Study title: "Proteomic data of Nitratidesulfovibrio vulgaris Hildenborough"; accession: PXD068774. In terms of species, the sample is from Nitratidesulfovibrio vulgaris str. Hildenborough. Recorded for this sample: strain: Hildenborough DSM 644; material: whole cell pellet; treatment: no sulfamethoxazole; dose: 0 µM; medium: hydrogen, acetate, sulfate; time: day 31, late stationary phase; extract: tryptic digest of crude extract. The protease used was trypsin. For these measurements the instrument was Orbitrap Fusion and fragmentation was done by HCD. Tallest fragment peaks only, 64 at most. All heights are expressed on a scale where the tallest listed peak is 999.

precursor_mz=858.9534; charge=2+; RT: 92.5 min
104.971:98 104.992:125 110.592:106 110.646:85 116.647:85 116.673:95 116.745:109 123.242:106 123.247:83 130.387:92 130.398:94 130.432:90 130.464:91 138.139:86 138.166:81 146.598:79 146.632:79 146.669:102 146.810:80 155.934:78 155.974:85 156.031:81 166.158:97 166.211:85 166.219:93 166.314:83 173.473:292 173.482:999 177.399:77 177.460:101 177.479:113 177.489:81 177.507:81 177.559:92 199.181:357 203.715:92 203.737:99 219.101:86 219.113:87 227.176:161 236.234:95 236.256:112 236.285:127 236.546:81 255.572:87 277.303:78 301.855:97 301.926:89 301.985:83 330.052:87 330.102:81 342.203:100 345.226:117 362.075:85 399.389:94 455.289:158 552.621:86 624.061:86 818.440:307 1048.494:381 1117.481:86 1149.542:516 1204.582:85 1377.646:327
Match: LILDLTDDGSLTDGLR (fairly confident)
Molecular formula: C73H125N19O28
Theoretical neutral mass: 1715.8941 Da
Intensity explained: 28%
Cleavages seen: 7 of 15
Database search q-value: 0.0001
Organism: Nitratidesulfovibrio vulgaris
Order not fixed by the main ion series: G9-D13, G14-R16
Ion assignments: 199.18 = a2, 227.18 = b2, 342.20 = internal ILD, 345.23 = y3, 455.29 = b4, 818.44 = y8, 1048.49 = y10, 1149.54 = y11, 1377.65 = y13